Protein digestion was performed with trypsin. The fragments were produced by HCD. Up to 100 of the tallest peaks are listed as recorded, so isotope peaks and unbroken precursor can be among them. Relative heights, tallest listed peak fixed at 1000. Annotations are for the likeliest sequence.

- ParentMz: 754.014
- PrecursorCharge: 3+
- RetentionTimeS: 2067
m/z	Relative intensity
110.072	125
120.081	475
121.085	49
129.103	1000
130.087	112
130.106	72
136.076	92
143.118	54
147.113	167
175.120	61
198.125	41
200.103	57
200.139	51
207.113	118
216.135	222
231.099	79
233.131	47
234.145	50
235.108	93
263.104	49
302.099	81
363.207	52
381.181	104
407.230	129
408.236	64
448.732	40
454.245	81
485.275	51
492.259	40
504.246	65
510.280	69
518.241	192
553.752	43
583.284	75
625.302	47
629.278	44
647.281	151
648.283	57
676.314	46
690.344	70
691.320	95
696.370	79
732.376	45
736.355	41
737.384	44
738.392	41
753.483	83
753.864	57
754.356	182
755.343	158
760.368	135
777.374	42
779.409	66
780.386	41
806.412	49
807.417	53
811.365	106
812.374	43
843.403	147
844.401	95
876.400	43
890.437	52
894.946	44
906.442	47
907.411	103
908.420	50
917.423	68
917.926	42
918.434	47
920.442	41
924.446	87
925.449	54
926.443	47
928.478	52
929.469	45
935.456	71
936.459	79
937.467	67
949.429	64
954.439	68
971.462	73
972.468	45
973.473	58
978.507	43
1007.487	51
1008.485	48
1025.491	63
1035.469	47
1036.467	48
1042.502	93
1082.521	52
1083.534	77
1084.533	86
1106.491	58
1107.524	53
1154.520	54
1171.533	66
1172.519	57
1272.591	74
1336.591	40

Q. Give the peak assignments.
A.
- imm. H, 110.072
- imm. F, 120.081
- imm. F M+1, 121.085
- y1-H2O, 129.103
- y1-NH3, 130.087
- y1-H2O M+1, 130.106
- y1, 147.113
- int(AQ), 200.103
- a2, 207.113
- y2-H2O, 216.135
- int(TE), 231.099
- y2, 234.145
- b2, 235.108
- int(FD), 263.104
- int(DEG), 302.099
- b3, 363.207
- y3, 381.181
- y4-CH4SO, 454.245
- b4-H2O, 492.259
- b9-H2O++, 504.246
- b4, 510.280
- y4, 518.241
- y9++, 553.752
- y5-CH4SO, 583.284
- b5, 625.302
- y5-H2O, 629.278
- y5, 647.281
- y5 M+1, 648.283
- y6-CH4SO, 696.370
- y6, 760.368
- b7, 811.365
- b7 M+1, 812.374
- y7-CH4SO, 843.403
- y7-CH4SO M+1, 844.401
- b8-H2O, 906.442
- y7, 907.411
- y7 M+1, 908.420
- y16-CH4SO++, 917.423
- y16-CH4SO++ M+1, 917.926
- y16-CH4SO++ M+2, 918.434
- b8, 924.446
- b8 M+1, 925.449
- y16++, 949.429
- y8-CH4SO, 971.462
- y8-CH4SO M+1, 972.468
- b9-H2O, 1007.487
- b9-H2O M+1, 1008.485
- b9, 1025.491
- y8, 1035.469
- y8 M+1, 1036.467
- y9-CH4SO, 1042.502
- y9, 1106.491
- b10, 1154.520
- y11-CH4SO, 1272.591
- y11, 1336.591

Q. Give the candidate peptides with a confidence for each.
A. FSKFDEGLTEAQM(+15.99)IEHM(+15.99)SK 0.99